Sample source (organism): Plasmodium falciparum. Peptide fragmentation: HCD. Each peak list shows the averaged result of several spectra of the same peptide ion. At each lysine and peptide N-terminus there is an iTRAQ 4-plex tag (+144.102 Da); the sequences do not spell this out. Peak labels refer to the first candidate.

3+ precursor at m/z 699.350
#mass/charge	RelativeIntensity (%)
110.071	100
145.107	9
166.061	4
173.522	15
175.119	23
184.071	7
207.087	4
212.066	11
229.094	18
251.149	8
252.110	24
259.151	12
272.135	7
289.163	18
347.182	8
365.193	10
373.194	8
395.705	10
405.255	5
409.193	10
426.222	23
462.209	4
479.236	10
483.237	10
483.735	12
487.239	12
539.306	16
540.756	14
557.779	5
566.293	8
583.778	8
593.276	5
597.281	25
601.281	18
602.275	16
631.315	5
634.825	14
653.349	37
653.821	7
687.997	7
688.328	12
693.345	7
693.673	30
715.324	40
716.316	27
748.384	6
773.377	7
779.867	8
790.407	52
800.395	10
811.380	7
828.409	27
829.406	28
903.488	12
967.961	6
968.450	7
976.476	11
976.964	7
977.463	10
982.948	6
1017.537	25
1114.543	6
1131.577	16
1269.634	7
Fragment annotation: y1 at 175.119 | y2 at 289.163 | y3 at 426.222 | y4 at 539.306 | y5 at 653.349 | y6 at 790.407 | y6++ at 395.705 | y7 at 903.488 | y8 at 1017.537 | y9 at 1131.577 | y9++ at 566.293 | y10++ at 634.825 | y12++ at 748.384 | b1 at 259.151 | b2 at 373.194 | b3 at 487.239 | b4 at 601.281 | b5 at 715.324 | b6 at 828.409 | b7++ at 483.237 | b9++ at 597.281 | b10++ at 653.821 | y2-NH3 at 272.135 | y3-NH3 at 409.193 | y6-NH3 at 773.377 | y9-NH3 at 1114.543 | y9-NH3++ at 557.779 | b6-NH3 at 811.380 | parent-H2O+++ at 693.345 | parent-NH3+++ at 693.673 | internal NN at 229.094 | internal IH at 251.149 | internal HN at 252.110 | internal NIH at 365.193 | internal NNIH at 479.236 | imm(H) at 110.071 | tag ion at 145.107 | b5 M+1 at 716.316 | b6 M+1 at 829.406
Candidate: NNNNNIHNNIHNIHNR
Est. probability: 99%
Modified residues: only the fixed ones; Monoisotopic mass: 2095.0290 Da; Backbone bonds with an ion: 15 of 15; Residues the ladder does not order: none